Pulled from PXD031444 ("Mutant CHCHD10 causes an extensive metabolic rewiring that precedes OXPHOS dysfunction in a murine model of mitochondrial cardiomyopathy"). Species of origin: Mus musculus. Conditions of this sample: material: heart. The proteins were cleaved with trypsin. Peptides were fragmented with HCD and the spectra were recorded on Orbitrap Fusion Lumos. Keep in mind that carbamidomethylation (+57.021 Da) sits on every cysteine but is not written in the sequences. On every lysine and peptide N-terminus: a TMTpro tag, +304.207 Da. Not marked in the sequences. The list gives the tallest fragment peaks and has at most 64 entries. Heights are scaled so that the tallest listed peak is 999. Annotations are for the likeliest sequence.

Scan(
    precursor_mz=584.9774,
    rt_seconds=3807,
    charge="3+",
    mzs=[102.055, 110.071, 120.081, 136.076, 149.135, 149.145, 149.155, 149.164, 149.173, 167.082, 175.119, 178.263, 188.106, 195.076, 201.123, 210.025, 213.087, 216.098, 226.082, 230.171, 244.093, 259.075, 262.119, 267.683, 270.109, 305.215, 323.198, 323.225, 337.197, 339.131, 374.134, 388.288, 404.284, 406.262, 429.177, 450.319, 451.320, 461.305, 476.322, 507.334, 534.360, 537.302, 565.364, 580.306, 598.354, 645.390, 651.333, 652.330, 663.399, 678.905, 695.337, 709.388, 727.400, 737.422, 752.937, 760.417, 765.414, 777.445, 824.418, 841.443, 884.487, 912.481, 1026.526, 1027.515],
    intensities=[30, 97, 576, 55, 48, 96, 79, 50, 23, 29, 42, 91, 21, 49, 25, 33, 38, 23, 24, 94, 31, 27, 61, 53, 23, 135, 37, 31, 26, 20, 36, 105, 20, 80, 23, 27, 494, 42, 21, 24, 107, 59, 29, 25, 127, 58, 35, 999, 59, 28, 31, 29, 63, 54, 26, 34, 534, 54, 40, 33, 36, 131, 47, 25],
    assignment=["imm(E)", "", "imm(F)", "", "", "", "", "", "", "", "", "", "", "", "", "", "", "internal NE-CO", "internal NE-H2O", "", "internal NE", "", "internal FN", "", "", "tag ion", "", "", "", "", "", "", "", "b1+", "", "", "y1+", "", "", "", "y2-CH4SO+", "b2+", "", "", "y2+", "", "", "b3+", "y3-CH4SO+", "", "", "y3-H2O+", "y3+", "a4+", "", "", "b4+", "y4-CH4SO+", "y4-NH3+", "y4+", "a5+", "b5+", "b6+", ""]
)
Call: TMDIFNEM[Oxidation]K
Certainty: 0.99
Modified residues: oxidation on M8
Molecular formula: C64[13C]14H127N13[15N]4O23S2
Precursor error: +1.2 ppm
Protein match: Reticulon-4 (Rtn4, Q99P72)
Protein positions: 348-356
Order taken from the database: none